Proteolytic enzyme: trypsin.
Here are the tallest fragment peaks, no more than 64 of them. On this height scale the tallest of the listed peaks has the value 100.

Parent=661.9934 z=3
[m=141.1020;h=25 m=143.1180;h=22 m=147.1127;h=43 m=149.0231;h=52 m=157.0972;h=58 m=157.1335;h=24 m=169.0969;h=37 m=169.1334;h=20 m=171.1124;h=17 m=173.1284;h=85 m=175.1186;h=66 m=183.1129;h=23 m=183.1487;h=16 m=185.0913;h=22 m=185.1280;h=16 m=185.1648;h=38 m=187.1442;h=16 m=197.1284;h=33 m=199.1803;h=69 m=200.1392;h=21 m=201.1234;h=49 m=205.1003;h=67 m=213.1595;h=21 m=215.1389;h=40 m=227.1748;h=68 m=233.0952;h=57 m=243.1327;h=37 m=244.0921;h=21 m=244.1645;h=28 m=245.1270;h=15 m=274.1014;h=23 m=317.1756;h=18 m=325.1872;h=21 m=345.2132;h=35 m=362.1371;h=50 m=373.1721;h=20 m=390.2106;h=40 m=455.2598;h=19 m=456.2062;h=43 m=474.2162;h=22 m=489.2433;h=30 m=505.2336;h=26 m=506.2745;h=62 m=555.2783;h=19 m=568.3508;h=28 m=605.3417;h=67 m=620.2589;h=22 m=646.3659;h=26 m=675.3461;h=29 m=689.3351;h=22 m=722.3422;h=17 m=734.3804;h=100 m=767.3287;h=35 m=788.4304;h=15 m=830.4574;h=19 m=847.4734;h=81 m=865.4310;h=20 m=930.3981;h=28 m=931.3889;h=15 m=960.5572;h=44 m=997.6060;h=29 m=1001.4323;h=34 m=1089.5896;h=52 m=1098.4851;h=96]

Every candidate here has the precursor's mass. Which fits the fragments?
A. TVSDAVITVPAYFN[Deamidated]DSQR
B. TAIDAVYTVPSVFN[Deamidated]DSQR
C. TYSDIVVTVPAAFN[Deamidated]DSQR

A, peptide TVSDAVITVPAYFN[Deamidated]DSQR.

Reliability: 0.99
Peak annotations:
175.1186: y1
390.2106: y3
505.2336: y4
620.2589: y5
767.3287: y6
930.3981: y7
1001.4323: y8
1098.4851: y9
201.1234: b2
474.2162: b5
183.1129: b2-H2O
456.2062: b5-H2O
555.2783: b6-H2O
173.1284: a2
274.1014: int SDA
373.1721: int VSDA